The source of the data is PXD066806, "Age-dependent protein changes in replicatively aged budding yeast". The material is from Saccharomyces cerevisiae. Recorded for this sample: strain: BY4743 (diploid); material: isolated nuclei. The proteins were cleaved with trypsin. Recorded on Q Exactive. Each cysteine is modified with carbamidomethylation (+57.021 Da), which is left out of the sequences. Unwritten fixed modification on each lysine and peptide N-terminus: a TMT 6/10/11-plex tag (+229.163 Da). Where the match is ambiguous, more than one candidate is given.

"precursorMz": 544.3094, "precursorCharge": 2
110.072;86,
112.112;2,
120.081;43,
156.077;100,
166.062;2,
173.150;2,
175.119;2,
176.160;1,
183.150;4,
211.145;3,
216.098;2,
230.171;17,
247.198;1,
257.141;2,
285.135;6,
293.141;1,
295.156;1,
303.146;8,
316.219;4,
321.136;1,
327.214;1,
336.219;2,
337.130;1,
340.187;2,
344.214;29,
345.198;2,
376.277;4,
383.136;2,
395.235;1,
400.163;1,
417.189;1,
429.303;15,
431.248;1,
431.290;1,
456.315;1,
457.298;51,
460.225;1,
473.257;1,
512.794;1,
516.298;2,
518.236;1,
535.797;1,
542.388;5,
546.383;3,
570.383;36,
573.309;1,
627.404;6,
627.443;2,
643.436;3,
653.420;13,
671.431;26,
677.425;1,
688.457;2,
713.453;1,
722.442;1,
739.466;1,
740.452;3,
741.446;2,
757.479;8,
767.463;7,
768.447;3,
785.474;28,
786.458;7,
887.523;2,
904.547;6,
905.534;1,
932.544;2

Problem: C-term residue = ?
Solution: H = histidine.

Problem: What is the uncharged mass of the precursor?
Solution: The expression (m/z − 1.00728) × 2 evaluates to 1086.604 Da.

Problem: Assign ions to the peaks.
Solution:
- 110.072: immonium H
- 120.081: immonium F
- 156.077: y1
- 216.098: int. TN
- 230.171: intact tag
- 285.135: y2-H2O
- 303.146: y2
- 316.219: a1
- 344.214: b1
- 400.163: y3-NH3
- 417.189: y3
- 429.303: a2
- 457.298: b2
- 518.236: y4
- 535.797: precursor-NH3²⁺
- 542.388: a3
- 570.383: b3
- 643.436: a4
- 653.420: b4-H2O
- 671.431: b4
- 757.479: a5
- 767.463: b5-H2O
- 768.447: b5-NH3
- 785.474: b5
- 904.547: a6
- 932.544: b6

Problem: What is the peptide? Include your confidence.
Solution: NLLTNFH
Est. probability: 99%